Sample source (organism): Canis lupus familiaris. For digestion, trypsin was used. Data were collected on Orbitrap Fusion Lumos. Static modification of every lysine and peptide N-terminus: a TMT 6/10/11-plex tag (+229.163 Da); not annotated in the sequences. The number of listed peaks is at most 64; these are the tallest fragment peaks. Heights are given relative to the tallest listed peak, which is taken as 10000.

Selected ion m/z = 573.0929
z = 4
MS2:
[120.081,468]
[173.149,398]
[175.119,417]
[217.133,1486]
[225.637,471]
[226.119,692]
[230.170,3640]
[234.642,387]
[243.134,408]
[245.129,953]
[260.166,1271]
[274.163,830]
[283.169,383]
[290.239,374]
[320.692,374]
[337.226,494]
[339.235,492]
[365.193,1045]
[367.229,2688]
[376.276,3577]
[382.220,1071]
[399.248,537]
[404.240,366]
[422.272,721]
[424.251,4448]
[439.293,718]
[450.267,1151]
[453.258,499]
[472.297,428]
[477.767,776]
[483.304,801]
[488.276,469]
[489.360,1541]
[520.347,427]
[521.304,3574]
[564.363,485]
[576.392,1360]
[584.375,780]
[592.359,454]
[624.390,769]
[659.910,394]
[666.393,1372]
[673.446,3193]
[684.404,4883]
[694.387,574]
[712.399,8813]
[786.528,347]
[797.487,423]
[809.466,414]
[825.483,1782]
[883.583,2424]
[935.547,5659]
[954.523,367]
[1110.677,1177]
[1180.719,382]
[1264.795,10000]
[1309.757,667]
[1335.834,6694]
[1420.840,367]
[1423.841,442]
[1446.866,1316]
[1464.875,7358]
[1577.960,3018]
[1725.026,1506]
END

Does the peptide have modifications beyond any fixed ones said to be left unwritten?
None to report.

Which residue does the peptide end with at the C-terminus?
Lysine, symbol K.

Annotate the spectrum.
y1 +K (376.276); y2 +L (489.360); y3 +S (576.392); y4 +P (673.446); y4^2 (337.226); y5 +L (786.528); y6 +P (883.583); y7^2 +R (520.347); y8^2 +Q (584.375); y9 +P (1264.795); y9^3 (422.272); y10 +A (1335.834); y11 +E (1464.875); y12 +L (1577.960); y13 +F (1725.026); b1 +H (367.229); b2^2 +T (234.642); b3^2 +P (283.169); b4 +F (712.399); b5 +L (825.483); b6 +E (954.523); b6^2 (477.767); y9-NH3^2 (624.390); y10-NH3^2 (659.910); y11-H2O (1446.866); b2-H2O (450.267); b2-H2O^2 (225.637); b3-H2O^2 (274.163); b4-H2O (694.387); b5-H2O^2 (404.240); a1 (339.235); a4 (684.404); a5 (797.487); int PF-CO (217.133); int PQ (226.119); int LE (243.134); int PF (245.129); int PQR (382.220); int APQR (453.258); int PQRPL (592.359); immonium F (120.081); intact tag (230.170)

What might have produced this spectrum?
HTPFLEAPQRPLPSLK
Certainty: 99%